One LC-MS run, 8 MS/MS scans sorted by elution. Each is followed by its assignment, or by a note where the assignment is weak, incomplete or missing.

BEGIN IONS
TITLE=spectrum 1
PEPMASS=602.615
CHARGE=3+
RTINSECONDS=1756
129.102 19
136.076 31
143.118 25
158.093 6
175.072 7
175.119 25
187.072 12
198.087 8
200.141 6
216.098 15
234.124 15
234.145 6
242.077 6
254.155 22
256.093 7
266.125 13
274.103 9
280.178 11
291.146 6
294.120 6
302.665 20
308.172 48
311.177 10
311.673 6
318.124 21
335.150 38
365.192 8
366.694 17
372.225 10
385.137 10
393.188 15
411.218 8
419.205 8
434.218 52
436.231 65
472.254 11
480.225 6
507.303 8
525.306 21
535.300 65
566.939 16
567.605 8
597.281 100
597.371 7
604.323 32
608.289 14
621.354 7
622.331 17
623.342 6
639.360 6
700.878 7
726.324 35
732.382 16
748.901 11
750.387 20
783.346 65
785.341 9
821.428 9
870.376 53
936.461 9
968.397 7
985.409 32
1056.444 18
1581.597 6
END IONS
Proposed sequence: [+57.0215]-LHQVSQADSGEYVC[+57.0215]R
Certainty: 0.65
Not ruled out: LH[+57.0215]QVSQADSGEYVC[+57.0215]R (0.05)
Positional isomers that this scan does not fully resolve.
Fragment ions for the leading candidate:
immonium Y	136.076
a1	143.118
y1-NH3	158.093
y1	175.119
internal-AD	187.072
internal-SQ-H2O	198.087
internal-SQ	216.098
internal-ADS-H2O	256.093
internal-HQ	266.125
internal-ADS	274.103
a2	280.178
b5-H2O 2+	302.665
b2	308.172
b5 2+	311.673
y2-NH3	318.124
y2	335.150
internal-HQV	365.192
b6-H2O 2+	366.694
b7 2+	411.218
b3-NH3	419.205
y3	434.218
b3	436.231
a4	507.303
b4	535.300
y4	597.281
b5-H2O	604.323
b5	622.331
y5	726.324
b6-H2O	732.382
b6	750.387
y6	783.346
b7	821.428
y7	870.376
b8	936.461
y8	985.409
y9	1056.444

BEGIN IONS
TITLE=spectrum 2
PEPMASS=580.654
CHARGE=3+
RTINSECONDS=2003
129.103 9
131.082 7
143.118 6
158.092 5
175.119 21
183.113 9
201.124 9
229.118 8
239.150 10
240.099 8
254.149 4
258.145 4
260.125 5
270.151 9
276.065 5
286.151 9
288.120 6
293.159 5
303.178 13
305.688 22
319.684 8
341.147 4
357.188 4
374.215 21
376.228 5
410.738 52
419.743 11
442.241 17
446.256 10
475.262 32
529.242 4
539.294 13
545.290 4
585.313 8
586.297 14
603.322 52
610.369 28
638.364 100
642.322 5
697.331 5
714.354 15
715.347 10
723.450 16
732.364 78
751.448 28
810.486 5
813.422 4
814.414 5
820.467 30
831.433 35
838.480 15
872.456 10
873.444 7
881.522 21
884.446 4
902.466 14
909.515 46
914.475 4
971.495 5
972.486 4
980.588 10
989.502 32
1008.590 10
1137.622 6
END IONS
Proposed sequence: [+57.0215]-VREPVISAVEQTAQR
Certainty: 0.65
Not ruled out: VRE[+57.0215]PVISAVEQTAQR (0.05)
Positional isomers that this scan does not fully resolve.
Fragment ions for the leading candidate:
a1	129.103
y1-NH3	158.092
y1	175.119
internal-IS-H2O	183.113
internal-IS	201.124
internal-VE	229.118
internal-SAV	258.145
b4 2+	270.151
y2-NH3	286.151
y5-H2O 2+	293.159
y2	303.178
b5 2+	319.684
y3-NH3	357.188
y3	374.215
b6 2+	376.228
b7-H2O 2+	410.738
b7 2+	419.743
b3	442.241
b8-H2O 2+	446.256
y4	475.262
b4	539.294
y5-H2O	585.313
y5-NH3	586.297
y5	603.322
a5	610.369
b5	638.364
y6-H2O	714.354
a6	723.450
y6	732.364
b6	751.448
a7	810.486
y7-H2O	813.422
y7-NH3	814.414
b7-H2O	820.467
y7	831.433
b7	838.480
a8	881.522
y8	902.466
b8	909.515
y9-H2O	971.495
a9	980.588
y9	989.502
b9	1008.590
b10	1137.622

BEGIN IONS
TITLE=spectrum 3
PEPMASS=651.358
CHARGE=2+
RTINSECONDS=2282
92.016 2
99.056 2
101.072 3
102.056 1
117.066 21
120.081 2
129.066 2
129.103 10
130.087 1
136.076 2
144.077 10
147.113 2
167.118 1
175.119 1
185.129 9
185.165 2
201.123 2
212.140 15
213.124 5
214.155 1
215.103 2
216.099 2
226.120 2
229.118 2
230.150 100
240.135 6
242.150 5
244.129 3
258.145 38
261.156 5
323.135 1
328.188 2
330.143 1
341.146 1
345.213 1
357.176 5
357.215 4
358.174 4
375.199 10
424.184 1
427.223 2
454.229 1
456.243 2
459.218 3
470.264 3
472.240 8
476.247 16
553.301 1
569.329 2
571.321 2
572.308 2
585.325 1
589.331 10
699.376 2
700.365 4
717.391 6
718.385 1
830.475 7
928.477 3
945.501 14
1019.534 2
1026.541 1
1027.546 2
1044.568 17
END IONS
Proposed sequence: [+57.0215]-SLVDLQLTNNK
Certainty: 0.65
Fragment ions:
immonium Q	101.072
a1	117.066
y1-H2O	129.103
y1-NH3	130.087
y1	147.113
internal-DL-CO	201.123
internal-LQ-CO	214.155
internal-VD	215.103
internal-TN	216.099
internal-DL	229.118
a2	230.150
b2-H2O	240.135
internal-LQ	242.150
y2-NH3	244.129
b2	258.145
y2	261.156
internal-LVD	328.188
internal-TNN	330.143
internal-DLQ	357.176
b3	357.215
y3-NH3	358.174
y3	375.199
b4-H2O	454.229
internal-VDLQ	456.243
y4-NH3	459.218
internal-DLQL	470.264
b4	472.240
y4	476.247
y5-H2O	571.321
y5-NH3	572.308
b5	585.325
y5	589.331
y6-H2O	699.376
y6-NH3	700.365
y6	717.391
y7	830.475
y8-NH3	928.477
y8	945.501
y9-NH3	1027.546
y9	1044.568

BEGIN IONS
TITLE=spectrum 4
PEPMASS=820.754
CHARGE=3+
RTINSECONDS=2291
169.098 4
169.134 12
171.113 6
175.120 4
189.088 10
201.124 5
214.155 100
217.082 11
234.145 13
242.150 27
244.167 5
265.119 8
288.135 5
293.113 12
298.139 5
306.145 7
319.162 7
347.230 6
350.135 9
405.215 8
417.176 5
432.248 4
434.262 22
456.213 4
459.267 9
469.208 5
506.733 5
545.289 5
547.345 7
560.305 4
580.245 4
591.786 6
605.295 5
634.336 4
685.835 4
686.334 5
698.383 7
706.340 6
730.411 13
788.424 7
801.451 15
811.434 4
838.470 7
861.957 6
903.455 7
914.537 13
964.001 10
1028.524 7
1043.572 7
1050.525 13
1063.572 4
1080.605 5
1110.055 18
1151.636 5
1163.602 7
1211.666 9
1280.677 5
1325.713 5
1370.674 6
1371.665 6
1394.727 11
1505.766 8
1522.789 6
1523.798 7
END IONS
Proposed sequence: [+57.0215]-AIYEGFTVQNEANKYQISLSK
Certainty: 0.65
Fragment ions:
internal-TV	201.124
a2	214.155
y2	234.145
b2	242.150
internal-YE-CO	265.119
internal-GFT-H2O	288.135
internal-YE	293.113
internal-GFT	306.145
y3	347.230
internal-YEG	350.135
b3	405.215
y4	434.262
y5	547.345
y14 2+	811.434
y7	838.470
y15 2+	861.957
y17 2+	964.001
y18 2+	1028.524
y9-NH3	1063.572
y9	1080.605
y19 2+	1110.055
y10	1151.636
y11	1280.677
y12	1394.727
y13-NH3	1505.766
y13	1522.789
y13 13C	1523.798

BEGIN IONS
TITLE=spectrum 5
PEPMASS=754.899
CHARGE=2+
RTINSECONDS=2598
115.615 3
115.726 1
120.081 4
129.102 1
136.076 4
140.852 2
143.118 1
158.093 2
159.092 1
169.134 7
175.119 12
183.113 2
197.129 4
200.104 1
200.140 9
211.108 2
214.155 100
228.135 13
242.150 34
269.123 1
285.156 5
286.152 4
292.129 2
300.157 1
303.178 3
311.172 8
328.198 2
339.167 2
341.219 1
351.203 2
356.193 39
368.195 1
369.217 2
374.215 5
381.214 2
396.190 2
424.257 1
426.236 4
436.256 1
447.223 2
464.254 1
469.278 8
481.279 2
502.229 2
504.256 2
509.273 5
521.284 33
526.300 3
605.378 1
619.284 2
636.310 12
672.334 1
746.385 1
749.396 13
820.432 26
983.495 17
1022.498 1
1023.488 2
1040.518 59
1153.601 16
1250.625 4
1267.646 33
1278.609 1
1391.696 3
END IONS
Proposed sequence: [+57.0215]-ALNLGYALDFAQR
Certainty: 0.65
Fragment ions:
immonium F	120.081
immonium Y	136.076
y1-NH3	158.093
y1	175.119
internal-AQ	200.104
internal-LN-CO	200.140
a2	214.155
internal-LN	228.135
b2	242.150
internal-NLG	285.156
y2-NH3	286.152
internal-GYA	292.129
internal-ALD	300.157
y2	303.178
a3	328.198
b3-NH3	339.167
internal-LNL	341.219
b3	356.193
y3	374.215
internal-ALDF	447.223
b4	469.278
y4-NH3	504.256
b5-NH3	509.273
y4	521.284
b5	526.300
y5-NH3	619.284
y5	636.310
b6-NH3	672.334
precursor-NH3 2+	746.385
y6	749.396
y7	820.432
y8	983.495
y9-H2O	1022.498
y9-NH3	1023.488
y9	1040.518
y10	1153.601
y11-NH3	1250.625
y11	1267.646

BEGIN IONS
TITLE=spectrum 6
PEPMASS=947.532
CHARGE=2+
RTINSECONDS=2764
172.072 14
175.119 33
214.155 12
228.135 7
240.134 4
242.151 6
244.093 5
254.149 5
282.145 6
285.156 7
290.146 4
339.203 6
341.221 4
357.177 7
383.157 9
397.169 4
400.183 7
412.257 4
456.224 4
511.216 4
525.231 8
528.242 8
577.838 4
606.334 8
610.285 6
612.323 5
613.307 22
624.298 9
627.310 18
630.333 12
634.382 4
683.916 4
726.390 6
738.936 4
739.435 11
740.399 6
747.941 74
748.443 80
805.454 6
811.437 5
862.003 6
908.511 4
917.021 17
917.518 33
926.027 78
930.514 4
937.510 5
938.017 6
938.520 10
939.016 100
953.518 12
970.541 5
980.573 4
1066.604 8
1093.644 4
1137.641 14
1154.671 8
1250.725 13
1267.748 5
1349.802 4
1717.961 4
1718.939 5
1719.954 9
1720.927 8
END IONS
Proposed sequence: [+43.0058]-QLDQVIAINLLPSRDR
Certainty: 0.90
Theoretical neutral mass: 1893.0432 Da
Share of listed intensity explained: 71%
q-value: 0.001
Fragment ions:
b1	172.072
y1	175.119
internal-QV	228.135
internal-DQ	244.093
b2	285.156
y2	290.146
internal-QVI	341.221
internal-LDQ	357.177
b3-NH3	383.157
b3	400.183
internal-QVIA	412.257
internal-PSRD	456.224
b4-NH3	511.216
b4	528.242
y10 2+	577.838
b5-NH3	610.285
y5-H2O	612.323
y5-NH3	613.307
b5	627.310
y5	630.333
y11 2+	634.382
y12 2+	683.916
y6-NH3	726.390
y13-H2O 2+	738.936
y13-NH3 2+	739.435
b6	740.399
y13 2+	747.941
y13 2+ 13C	748.443
y14 2+	805.454
b7	811.437
y15 2+	862.003
precursor-H2O 2+	938.520
precursor-NH3 2+	939.016
y8-NH3	953.518
y8	970.541
y9-NH3	1066.604
y10-NH3	1137.641
y10	1154.671
y11-NH3	1250.725
y11	1267.748
y12-NH3	1349.802
b15	1719.954

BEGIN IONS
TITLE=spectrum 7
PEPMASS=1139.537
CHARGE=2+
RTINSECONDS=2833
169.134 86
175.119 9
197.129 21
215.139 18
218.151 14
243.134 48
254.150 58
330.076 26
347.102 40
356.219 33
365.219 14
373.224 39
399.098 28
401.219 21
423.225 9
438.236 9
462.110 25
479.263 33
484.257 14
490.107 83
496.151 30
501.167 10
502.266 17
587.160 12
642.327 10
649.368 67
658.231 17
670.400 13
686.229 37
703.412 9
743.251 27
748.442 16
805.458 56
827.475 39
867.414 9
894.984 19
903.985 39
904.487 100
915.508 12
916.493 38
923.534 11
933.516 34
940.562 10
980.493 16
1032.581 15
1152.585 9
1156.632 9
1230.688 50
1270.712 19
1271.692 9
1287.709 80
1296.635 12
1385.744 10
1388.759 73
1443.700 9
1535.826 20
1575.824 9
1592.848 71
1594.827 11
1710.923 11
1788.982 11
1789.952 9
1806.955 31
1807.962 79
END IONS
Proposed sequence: unidentified

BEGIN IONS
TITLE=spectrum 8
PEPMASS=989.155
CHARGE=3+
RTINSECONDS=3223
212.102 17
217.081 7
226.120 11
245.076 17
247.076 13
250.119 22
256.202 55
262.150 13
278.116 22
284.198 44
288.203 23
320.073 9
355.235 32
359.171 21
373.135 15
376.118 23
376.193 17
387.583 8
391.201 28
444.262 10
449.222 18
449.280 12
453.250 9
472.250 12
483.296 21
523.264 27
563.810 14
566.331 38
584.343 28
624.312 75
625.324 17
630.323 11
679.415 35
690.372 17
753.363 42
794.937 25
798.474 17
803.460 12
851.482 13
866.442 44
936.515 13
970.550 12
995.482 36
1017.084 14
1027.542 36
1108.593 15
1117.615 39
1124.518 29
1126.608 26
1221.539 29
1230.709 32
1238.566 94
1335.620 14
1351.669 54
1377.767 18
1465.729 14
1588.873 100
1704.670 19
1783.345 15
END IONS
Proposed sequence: [+57.0215]-ILAQTLTDGGVMDELINEELETFNSR
Certainty: 0.75
Fragment ions:
internal-TD	217.081
internal-DE	245.076
internal-MD	247.076
a2	256.202
y2	262.150
b2	284.198
b3	355.235
y3-NH3	359.171
internal-NEE	373.135
internal-MDE	376.118
y3	376.193
b4	483.296
y4	523.264
b5-H2O	566.331
b5	584.343
y5	624.312
b6-H2O	679.415
y6	753.363
b7	798.474
y7	866.442
y8	995.482
b10	1027.542
b11-H2O	1108.593
y9	1124.518
b11	1126.608
y10-NH3	1221.539
y10	1238.566
y11	1351.669

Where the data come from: The biological material was derived from Sus scrofa domesticus. Sample conditions: material: decellularized heart extracellular matrix hydrogel. Digestion protease: trypsin. The instrument was Q Exactive HF, and the fragmentation method was HCD.